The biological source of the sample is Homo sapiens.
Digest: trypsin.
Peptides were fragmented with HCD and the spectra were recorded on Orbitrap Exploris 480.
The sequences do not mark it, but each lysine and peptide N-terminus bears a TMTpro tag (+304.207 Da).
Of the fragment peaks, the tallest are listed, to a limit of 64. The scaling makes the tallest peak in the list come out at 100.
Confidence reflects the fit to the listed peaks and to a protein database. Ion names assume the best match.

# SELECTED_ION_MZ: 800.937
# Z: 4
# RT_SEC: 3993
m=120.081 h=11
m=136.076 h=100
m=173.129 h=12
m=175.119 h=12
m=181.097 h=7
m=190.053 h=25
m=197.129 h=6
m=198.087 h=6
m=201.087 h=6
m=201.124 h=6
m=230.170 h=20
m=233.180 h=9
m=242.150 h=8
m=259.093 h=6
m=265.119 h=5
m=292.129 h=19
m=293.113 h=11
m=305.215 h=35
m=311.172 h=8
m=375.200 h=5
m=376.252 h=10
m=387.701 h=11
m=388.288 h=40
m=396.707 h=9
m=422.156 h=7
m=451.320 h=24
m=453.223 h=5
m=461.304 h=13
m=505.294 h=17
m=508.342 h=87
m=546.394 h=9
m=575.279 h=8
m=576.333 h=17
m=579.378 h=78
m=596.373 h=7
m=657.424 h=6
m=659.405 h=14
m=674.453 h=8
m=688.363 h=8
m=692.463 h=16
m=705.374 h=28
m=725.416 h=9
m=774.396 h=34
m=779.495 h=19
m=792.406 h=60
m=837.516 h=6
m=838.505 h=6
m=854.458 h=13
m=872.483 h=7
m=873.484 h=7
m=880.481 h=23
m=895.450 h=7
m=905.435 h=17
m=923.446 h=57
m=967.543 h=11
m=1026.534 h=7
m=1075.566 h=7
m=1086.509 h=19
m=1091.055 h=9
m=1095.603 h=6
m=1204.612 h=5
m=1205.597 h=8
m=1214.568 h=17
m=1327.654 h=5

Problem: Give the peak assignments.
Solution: 451.32 [y_1]; 508.34 [y_2]; 579.38 [y_3]; 692.46 [y_4]; 779.50 [y_5]; 376.25 [b_1]; 505.29 [b_2]; 576.33 [b_3]; 705.37 [b_4]; 792.41 [b_5]; 923.45 [b_6]; 1086.51 [b_7]; 1214.57 [b_8]; 1327.65 [b_9]; 880.48 [b_10 2+]; 1026.53 [b_12 2+]; 1091.06 [b_13 2+]; 674.45 [y_4-H2O]; 774.40 [b_5-H2O]; 905.44 [b_6-H2O]; 895.45 [a_6]; 173.13 [internal SL-CO]; 201.09 [internal EA]; 201.12 [internal SL]; 242.15 [internal QI]; 259.09 [internal EE]; 265.12 [internal YE-CO]; 292.13 [internal YQ]; 293.11 [internal YE]; 422.16 [internal YEE]; 546.39 [internal IK]; 596.37 [internal KY]; 725.42 [internal KYE]; 837.52 [internal YQIK]; 838.51 [internal IKYE]; 854.46 [internal KYEE]; 136.08 [imm. Y]; 305.22 [tag ion]

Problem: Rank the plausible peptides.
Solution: AEAESMYQIKYEELQSLAGK
Match probability: 0.99

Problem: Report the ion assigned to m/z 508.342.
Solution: The identity of the m/z 508.342 peak is y_2: the last 2 residues (GK), charge 1+.

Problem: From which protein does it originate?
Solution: Keratin, type II cytoskeletal 8 (KRT8, P05787), residues 276 to 295.

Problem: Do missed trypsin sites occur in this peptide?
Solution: 1, located after K10.